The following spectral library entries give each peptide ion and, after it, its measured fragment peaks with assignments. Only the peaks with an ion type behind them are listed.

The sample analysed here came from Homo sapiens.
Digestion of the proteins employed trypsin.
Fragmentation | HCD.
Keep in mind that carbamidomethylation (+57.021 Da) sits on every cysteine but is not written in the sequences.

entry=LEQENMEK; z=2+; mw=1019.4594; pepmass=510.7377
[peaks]
(84.045,6) imm(E-H2O) | (84.081,5) imm(K-NH3) | (86.097,100) imm(L/I) | (101.071,14) imm(Q) | (102.055,10) imm(E) |
(129.102,7) y1-H2O | (130.087,4) y1-NH3 | (147.113,13) y1 | (215.139,70) a2 | (240.098,5) int EQ-H2O |
(243.134,40) b2 | (258.109,3) int EQ | (258.144,5) y2-H2O | (276.155,7) y2 | (371.194,3) b3 |
(372.152,2) int QEN | (375.132,2) int ENM | (380.668,8) y6-H2O²⁺ | (389.673,4) y6²⁺ | (407.195,5) y3 |
(501.727,2) parent-H2O²⁺ | (502.222,3) parent-NH3²⁺ | (521.239,10) y4 | (633.254,2) y5-NH3 | (650.280,15) y5 |
(760.328,10) y6-H2O | (761.314,27) y6-NH3 | (778.338,49) y6 | (889.375,7) y7-H2O | (907.382,23) y7
Est. probability: 99%

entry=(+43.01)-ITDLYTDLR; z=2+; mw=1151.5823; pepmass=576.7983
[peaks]
(129.102,100) a1 | (136.076,7) imm(Y) | (157.097,27) b1 | (158.093,3) y1-NH3 | (175.119,22) y1 |
(201.124,5) int DL-CO | (217.083,4) int TD | (229.119,4) int DL | (240.134,5) b2-H2O | (258.145,4) b2 |
(271.176,5) y2-NH3 | (288.203,75) y2 | (312.156,6) int TDL-H2O | (330.166,8) int TDL | (355.160,8) b3-H2O |
(362.138,3) int YTD-H2O | (373.171,8) b3 | (380.147,6) int YTD | (403.229,3) y3 | (504.277,11) y4 |
(667.342,28) y5 | (780.427,24) y6 | (895.454,19) y7 | (996.498,17) y8
Est. probability: 99%

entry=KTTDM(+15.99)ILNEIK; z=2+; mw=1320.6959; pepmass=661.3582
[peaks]
(129.103,100) y1-H2O | (130.087,20) y1-NH3 | (147.113,45) y1 | (212.139,9) b2-H2O | (230.150,10) b2 |
(260.198,47) y2 | (446.224,20) b4 | (503.284,16) y4 | (531.757,8) b9²⁺ | (616.373,13) y5 |
(629.359,53) parent-CH4SO²⁺ | (642.351,8) b6-CH4SO | (652.349,20) parent-H2O²⁺ | (652.846,24) parent-NH3²⁺ | (706.340,10) b6 |
(729.440,8) y6 | (819.429,13) b7 | (876.489,22) y7 | (927.511,8) y8-CH4SO | (933.470,8) b8 |
(991.509,9) y8 | (998.520,13) b9-CH4SO | (1028.564,22) y9-CH4SO | (1062.518,32) b9 | (1092.560,22) y9 |
(1129.612,20) y10-CH4SO | (1175.602,13) b10 | (1176.588,10) y10-NH3 | (1193.612,25) y10
Est. probability: 99%

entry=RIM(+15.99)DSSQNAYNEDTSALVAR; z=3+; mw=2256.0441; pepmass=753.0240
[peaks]
(136.076,70) imm(Y) | (143.118,5) int VA-CO | (158.093,5) y1-NH3 | (171.113,16) int VA | (175.119,8) y1 |
(226.082,14) int NE-H2O | (243.110,3) int QN | (244.093,6) int NE | (246.156,32) y2 | (272.161,4) int SAL |
(278.114,6) int YN | (345.224,23) y3 | (408.684,3) b7-H2O²⁺ | (417.228,14) b3 | (458.309,26) y4 |
(466.201,8) b8-NH3²⁺ | (474.715,32) b8²⁺ | (501.223,7) b9-H2O²⁺ | (510.232,77) b9²⁺ | (529.348,19) y5 |
(532.258,17) b4 | (616.378,43) y6 | (619.288,25) b5 | (688.312,8) b6-H2O | (706.325,25) b6 |
(713.315,15) b12²⁺ | (717.423,56) y7 | (832.453,82) y8 | (834.376,56) b7 | (884.424,7) b8-CH4SO |
(943.487,18) y9-H2O | (948.419,35) b8 | (955.462,17) b9-CH4SO | (961.493,45) y9 | (991.462,5) a9 |
(1019.457,75) b9 | (1057.533,6) y10-H2O | (1058.497,24) y10-NH3 | (1075.538,100) y10 | (1182.531,21) b10 |
(1221.588,21) y11-NH3 | (1238.608,35) y11
Est. probability: 99%